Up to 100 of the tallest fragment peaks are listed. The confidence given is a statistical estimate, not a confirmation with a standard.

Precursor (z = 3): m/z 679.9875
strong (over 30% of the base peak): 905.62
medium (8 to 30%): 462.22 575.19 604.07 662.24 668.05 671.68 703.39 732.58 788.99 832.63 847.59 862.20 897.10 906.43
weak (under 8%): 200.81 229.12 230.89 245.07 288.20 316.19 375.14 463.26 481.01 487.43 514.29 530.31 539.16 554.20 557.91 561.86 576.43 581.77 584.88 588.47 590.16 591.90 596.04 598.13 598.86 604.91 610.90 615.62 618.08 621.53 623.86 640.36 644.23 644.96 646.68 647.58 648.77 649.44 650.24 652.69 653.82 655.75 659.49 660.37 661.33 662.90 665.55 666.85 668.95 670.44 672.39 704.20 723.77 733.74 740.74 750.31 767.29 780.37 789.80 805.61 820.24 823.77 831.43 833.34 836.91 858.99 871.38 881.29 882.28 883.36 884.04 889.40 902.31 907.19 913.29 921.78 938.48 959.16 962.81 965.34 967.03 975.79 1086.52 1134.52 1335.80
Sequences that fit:
* DISGGEHPGEDLQQISAER, 99%
PTMs: none
Precursor error: +0.4 ppm
Share of listed intensity explained: 40%
Backbone bonds with an ion: 9 of 18
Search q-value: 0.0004
Protein match: Uncharacterized protein (KP509_34G055000, A0A8T2QK62)
Precursor neutral mass: 2036.941 Da
What each peak is: {"905.62": "y17²⁺", "788.99": "b15²⁺", "604.07": "y17³⁺ or b12²⁺", "462.22": "y4", "862.20": "y16²⁺", "671.68": "y12²⁺", "732.58": "b14²⁺", "575.19": "y5 or y16³⁺", "832.63": "b16²⁺", "703.39": "y6", "831.43": "y7", "375.14": "y3", "530.31": "y9²⁺", "463.26": "y4+i", "229.12": "b2", "316.19": "b3", "704.20": "y6+i"}

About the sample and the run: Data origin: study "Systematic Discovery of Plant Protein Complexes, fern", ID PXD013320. This sample is of Ceratopteris richardii origin. Sample details: run type: fraction series; material: frond extract; extract: native extract, size exclusion chromatography. Cleaved with trypsin. The instrument used was Orbitrap Fusion. Expect fragment mass errors of up to 0.5 m/z.